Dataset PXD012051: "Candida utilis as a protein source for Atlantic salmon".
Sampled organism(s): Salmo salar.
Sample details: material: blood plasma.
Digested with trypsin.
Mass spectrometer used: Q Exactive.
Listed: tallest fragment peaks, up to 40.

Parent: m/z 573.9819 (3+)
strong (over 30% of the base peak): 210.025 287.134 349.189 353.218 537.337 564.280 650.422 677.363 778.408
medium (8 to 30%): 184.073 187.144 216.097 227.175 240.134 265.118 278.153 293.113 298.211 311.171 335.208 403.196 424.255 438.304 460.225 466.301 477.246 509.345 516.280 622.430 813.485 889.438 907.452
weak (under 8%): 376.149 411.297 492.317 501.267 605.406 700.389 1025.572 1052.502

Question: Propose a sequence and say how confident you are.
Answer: (pyro)-QKLLALYETISQAMK
Match probability: 99%
Also possible: nothing close

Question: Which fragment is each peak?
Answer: 216.097: int(SQ), 227.175: int(LL), 240.134: b2+, 265.118: int(YE-CO), 278.153: y2+, 287.134: int(SQA), 293.113: int(YE), 298.211: int(LLA), 335.208: b3-H2O+, 349.189: y3+, 353.218: b3+, 411.297: int(LLAL), 438.304: a4+, 460.225: y4-NH3+, 466.301: b4+, 477.246: y4+, 509.345: a5+, 537.337: b5+, 564.280: y5+, 622.430: a6+, 650.422: b6+, 677.363: y6+, 778.408: y7+, 813.485: b7+, 889.438: y8-H2O+, 907.452: y8+, 1025.572: b9-H2O+, 1052.502: y9-H2O+

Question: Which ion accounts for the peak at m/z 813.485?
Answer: Peak at m/z 813.485, assigned b7+: the first 7 residues (QKLLALY), charge 1+.

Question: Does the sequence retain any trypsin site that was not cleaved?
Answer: After K2; 1 in total.

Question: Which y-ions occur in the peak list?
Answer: y2, y3, y4, y5, y6, y7 and y8.